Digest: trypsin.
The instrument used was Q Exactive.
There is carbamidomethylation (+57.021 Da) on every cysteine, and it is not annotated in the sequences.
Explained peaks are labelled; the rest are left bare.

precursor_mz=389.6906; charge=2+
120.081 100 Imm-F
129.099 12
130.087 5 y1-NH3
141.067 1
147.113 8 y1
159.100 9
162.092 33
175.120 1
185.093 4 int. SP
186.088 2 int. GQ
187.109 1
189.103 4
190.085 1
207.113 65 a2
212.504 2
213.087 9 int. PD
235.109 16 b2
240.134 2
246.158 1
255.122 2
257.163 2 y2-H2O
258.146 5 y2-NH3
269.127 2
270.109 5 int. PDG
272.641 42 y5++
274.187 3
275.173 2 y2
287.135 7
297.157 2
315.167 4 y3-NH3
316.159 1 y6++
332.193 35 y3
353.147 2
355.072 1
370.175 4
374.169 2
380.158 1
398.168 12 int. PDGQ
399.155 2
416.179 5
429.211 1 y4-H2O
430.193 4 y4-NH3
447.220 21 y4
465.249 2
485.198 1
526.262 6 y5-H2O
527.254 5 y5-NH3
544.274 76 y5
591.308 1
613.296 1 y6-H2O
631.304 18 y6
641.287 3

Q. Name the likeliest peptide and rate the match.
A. FSPDGQK - very high, 99%

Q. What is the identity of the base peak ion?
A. The annotation at m/z 120.081 is Imm-F, which stands for the immonium ion of phenylalanine.

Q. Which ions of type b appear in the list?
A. b2.

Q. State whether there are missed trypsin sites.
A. Missed cleavages: none.